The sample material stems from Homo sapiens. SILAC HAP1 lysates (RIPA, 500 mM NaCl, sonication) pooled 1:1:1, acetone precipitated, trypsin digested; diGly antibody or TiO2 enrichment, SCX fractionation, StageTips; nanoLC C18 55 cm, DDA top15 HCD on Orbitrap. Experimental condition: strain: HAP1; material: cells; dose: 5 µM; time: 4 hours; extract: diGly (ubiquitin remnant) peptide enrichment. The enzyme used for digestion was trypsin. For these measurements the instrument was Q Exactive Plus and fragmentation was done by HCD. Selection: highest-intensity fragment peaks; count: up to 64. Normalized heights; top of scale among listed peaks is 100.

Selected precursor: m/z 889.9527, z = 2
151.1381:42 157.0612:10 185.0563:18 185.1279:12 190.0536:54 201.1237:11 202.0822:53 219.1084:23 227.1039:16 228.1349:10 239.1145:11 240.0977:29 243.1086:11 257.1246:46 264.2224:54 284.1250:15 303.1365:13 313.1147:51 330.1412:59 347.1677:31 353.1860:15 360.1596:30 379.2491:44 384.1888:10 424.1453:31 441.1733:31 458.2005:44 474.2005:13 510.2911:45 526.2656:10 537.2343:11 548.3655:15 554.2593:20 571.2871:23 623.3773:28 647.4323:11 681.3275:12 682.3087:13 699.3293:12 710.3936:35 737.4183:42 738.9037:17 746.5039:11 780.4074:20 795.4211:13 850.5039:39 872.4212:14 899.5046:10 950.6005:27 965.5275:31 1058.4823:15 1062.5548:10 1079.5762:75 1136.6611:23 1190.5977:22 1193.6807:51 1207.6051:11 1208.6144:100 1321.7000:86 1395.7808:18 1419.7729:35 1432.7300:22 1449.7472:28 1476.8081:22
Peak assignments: y1 = 151.1381, b2-NH3 = 185.0563, b2 = 202.0822, int LN = 228.1349, int NQ = 243.1086, int QQ = 257.1246, y2 = 264.2224, b3-NH3 = 313.1147, b3 = 330.1412, int LMD = 360.1596, y3 = 379.2491, b4-NH3 = 441.1733, b4 = 458.2005, int NLMD = 474.2005, y4 = 510.2911, b5-NH3 = 554.2593, b5 = 571.2871, y5 = 623.3773, y6 = 737.4183, y13-H2O++ = 780.4074, y7 = 850.5039, y8 = 965.5275, y9-NH3 = 1062.5548, y9 = 1079.5762, y10-H2O = 1190.5977, y10 = 1208.6144, y11 = 1321.7000, y12-NH3 = 1432.7300, y12 = 1449.7472
ID: SNQQLENDLNLMDIK[Label:2H(4)], confident, 99%
Chemical formula: C73H119[2H]4N21O28S; Calculated mass: 1777.8818 Da; Bond coverage: 13 of 14; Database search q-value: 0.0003; Source protein: Ras GTPase-activating-like protein IQGAP1 (IQGAP1, P46940); Protein's organism: Homo sapiens; Observed mass: 1777.891 Da